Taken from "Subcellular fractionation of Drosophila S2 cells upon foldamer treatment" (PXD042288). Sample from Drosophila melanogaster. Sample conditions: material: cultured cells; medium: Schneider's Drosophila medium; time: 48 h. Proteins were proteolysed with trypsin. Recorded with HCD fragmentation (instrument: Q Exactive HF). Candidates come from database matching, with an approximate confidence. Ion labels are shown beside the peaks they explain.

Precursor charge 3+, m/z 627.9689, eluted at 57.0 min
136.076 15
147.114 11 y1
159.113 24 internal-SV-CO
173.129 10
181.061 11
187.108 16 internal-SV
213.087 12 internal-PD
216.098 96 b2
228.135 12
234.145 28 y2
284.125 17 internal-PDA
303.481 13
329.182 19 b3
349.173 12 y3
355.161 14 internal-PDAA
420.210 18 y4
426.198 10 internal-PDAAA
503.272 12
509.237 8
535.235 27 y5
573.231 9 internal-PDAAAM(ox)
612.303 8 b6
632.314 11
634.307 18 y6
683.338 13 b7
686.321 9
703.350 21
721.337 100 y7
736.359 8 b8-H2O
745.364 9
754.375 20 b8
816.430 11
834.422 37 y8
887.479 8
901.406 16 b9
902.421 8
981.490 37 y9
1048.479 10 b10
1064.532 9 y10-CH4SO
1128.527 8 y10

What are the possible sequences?
SQLPDAAAM(ox)FLSVDADSK
Confidence in the match: 0.99
Also possible: -

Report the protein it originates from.
Alanine--tRNA ligase, cytoplasmic (AlaRS, Q9VLM8), residues 882 to 899 (shared; other genes: 1).

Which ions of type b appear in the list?
b2, b3, b6, b7, b8, b9 and b10.

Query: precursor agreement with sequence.
The error is +1.2 ppm, given a calculated m/z of 627.9681.